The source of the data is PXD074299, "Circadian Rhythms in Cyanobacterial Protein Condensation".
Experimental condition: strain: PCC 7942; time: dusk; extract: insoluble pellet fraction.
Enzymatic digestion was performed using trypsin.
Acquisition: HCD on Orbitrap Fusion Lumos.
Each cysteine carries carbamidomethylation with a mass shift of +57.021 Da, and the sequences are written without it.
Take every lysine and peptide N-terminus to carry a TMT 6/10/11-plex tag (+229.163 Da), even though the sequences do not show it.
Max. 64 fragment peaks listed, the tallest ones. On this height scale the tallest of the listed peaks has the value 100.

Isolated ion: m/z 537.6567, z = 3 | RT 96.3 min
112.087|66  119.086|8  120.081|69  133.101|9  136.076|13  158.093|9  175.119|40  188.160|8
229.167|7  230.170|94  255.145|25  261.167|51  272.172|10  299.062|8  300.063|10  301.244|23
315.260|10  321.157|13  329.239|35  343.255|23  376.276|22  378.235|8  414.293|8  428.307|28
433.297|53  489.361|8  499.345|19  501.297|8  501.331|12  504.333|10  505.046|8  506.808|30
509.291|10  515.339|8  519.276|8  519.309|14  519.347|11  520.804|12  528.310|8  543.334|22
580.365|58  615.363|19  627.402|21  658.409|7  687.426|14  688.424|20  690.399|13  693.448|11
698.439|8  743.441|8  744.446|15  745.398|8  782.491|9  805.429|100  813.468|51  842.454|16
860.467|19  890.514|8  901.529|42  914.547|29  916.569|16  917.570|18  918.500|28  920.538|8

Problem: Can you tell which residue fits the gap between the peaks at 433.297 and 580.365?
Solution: gap=147.068; residue=phenylalanine (F); residue mass=147.068

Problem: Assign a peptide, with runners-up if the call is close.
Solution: IAEFDILFGK
Confidence in the match: 99%

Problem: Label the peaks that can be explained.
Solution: 120.081 imm. F, 230.170 tag ion, 315.260 a1, 343.255 b1, 376.276 y1, 414.293 b2, 433.297 y2, 515.339 a3, 543.334 b3, 580.365 y3, 690.399 b4, 693.448 y4, 805.429 b5